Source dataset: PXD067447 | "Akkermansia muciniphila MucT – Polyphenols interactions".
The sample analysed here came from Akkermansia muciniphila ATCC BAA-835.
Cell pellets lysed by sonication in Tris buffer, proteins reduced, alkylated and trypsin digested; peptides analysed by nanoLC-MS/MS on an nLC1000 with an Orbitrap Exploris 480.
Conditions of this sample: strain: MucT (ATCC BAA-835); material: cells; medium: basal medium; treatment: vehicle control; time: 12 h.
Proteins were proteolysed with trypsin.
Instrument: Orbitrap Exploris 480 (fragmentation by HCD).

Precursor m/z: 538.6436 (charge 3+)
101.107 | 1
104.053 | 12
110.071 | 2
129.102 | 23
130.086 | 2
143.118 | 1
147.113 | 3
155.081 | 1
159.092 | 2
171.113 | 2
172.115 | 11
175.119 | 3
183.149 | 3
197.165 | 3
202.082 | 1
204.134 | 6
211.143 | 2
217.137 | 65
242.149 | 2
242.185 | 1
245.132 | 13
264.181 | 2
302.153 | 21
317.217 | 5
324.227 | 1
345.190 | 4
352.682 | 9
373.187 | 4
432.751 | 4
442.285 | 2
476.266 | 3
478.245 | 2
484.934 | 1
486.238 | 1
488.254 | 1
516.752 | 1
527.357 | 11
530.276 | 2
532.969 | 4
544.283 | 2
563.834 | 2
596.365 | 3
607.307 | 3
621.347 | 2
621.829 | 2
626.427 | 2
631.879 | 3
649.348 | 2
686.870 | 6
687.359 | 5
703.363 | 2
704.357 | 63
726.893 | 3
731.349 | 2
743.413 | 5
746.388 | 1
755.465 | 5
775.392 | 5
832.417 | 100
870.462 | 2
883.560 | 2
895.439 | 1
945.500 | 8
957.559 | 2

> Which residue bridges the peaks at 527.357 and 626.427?
The step is 99.070; valine (V) has residue mass 99.068 and matches it.

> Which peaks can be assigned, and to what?
y1 +K (147.113), y2 +G (204.134), y3 +L (317.217), y5 +PI (527.357), y5^2 (264.181), y6 +V (626.427), y7 +E (755.465), y8 +K (883.560), y8^2 (442.285), y10^2 +GW (563.834), y11^2 +D (621.347), y12^2 +M (686.870), y13^2 +I (743.413), b2 +KI (242.185), b4 +MD (488.254), b6 +GW (731.349), b9^2 +KEV (544.283), b11^2 +PI (649.348), y1-H2O (129.102), y1-NH3 (130.086), b8-NH3^2 (486.238), a1 (101.107), a6 (703.363), p-NH3^3 (532.969), imm(M) (104.053), imm(W) (159.092)

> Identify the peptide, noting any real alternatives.
KIMDGWKEVPILGK
Confidence: high
Also possible: none found
Probable co-eluting peptide: MIGAPMMGIR (2+), giving y1 (175.119), b2 (245.132), b3 (302.153), b4 (373.187), y4 (476.266), y5 (607.307), y6 (704.357), y7 (775.392), y8 (832.417), y9 (945.500)